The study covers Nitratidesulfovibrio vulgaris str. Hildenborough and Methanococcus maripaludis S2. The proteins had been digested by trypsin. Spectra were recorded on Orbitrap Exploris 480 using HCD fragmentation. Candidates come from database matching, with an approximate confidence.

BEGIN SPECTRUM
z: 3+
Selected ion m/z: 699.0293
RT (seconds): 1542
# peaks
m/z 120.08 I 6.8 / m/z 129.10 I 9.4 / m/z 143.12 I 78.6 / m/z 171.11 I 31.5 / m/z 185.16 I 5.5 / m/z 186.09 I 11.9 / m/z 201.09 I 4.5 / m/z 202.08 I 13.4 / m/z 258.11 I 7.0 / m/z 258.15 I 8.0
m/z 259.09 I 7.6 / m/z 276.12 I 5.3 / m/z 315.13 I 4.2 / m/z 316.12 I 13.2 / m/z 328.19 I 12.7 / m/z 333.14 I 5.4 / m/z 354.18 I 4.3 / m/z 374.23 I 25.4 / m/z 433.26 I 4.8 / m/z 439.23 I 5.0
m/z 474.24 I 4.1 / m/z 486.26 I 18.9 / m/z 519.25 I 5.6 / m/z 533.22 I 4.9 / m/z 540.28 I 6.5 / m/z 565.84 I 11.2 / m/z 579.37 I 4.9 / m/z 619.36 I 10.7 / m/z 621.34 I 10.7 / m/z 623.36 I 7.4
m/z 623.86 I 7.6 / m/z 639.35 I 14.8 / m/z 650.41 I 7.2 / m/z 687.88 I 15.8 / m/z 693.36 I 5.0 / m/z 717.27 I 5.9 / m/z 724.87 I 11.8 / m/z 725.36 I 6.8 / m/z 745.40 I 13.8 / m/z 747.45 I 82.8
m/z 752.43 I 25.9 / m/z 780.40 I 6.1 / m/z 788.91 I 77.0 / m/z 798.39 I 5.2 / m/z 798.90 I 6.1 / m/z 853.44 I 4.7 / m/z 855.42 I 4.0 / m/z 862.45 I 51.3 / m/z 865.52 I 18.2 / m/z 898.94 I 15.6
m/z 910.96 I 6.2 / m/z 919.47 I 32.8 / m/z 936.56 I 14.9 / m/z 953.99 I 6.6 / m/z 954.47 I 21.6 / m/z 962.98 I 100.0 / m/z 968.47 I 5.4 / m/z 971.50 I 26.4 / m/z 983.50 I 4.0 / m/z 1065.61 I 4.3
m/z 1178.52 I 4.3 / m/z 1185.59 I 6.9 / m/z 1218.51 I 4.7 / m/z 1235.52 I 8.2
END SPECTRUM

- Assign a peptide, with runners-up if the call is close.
  1) GLSNFSDEDRNIPAYLRK, 0.99

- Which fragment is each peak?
  y16++ 962.98, y6 747.45, a2 143.12, y13++ 788.91, y14++ 862.45, y15++ 919.47, b2 171.11, y6++ 374.23, y16-NH3++ 954.47, y11++ 687.88, y12++ 745.40, internal SN 202.08, y9++ 565.84, y1-H2O 129.10, b11 1235.52, b3 258.15, y10++ isotope 623.86, y10++ 623.36, y5 650.41, imm. F 120.08, y15-NH3++ 910.96, y13-NH3++ 780.40, precursor-NH3+++ 693.36, y4 579.37, b11-NH3 1218.51, y14-H2O++ 853.44, b4-H2O 354.18
Likely interfering peptide: TSHITVILAEGQE (2+), giving y2 276.12, y3 333.14, b4 439.23, b5 540.28, b6 639.35, b7 752.43, b8 865.52, b9 936.56